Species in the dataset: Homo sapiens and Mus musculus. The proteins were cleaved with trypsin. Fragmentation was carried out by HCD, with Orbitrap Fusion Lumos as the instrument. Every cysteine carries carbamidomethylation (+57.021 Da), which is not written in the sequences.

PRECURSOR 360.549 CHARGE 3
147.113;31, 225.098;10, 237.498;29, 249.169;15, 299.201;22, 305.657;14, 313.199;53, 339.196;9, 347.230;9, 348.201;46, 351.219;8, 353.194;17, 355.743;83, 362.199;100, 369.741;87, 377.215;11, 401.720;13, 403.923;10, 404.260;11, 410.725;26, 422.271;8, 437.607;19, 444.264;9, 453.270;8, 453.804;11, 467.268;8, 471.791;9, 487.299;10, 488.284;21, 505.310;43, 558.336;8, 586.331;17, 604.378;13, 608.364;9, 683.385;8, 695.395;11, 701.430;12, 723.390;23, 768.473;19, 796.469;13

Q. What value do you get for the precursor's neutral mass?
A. Subtract 1.00728 from the m/z and multiply the result by 3: 1078.625 Da.

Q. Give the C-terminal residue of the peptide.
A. Lysine, i.e. K.

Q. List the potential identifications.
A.
* HSTARGLPLK, very strong, 99%

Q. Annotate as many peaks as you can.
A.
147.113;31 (y1), 225.098;10 (b2), 237.498;29 (?), 249.169;15 (?), 299.201;22 (?), 305.657;14 (b6++), 313.199;53 (?), 339.196;9 (?), 347.230;9 (?), 348.201;46 (?), 351.219;8 (?), 353.194;17 (b7-H2O++), 355.743;83 (?), 362.199;100 (b7++), 369.741;87 (?), 377.215;11 (?), 401.720;13 (b8-H2O++), 403.923;10 (?), 404.260;11 (?), 410.725;26 (b8++), 422.271;8 (?), 437.607;19 (?), 444.264;9 (?), 453.270;8 (?), 453.804;11 (?), 467.268;8 (b9++), 471.791;9 (y9++), 487.299;10 (?), 488.284;21 (?), 505.310;43 (?), 558.336;8 (?), 586.331;17 (?), 604.378;13 (?), 608.364;9 (?), 683.385;8 (?), 695.395;11 (a7), 701.430;12 (?), 723.390;23 (b7), 768.473;19 (?), 796.469;13 (?)

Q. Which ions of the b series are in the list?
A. b2, b6, b7, b8 and b9.

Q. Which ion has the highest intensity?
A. mz=362.199; ion=b7++; description=the first 7 residues (HSTARGL), charge 2+

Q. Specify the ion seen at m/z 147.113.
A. The peak at m/z 147.113 is y1: the last residue (K), charge 1+.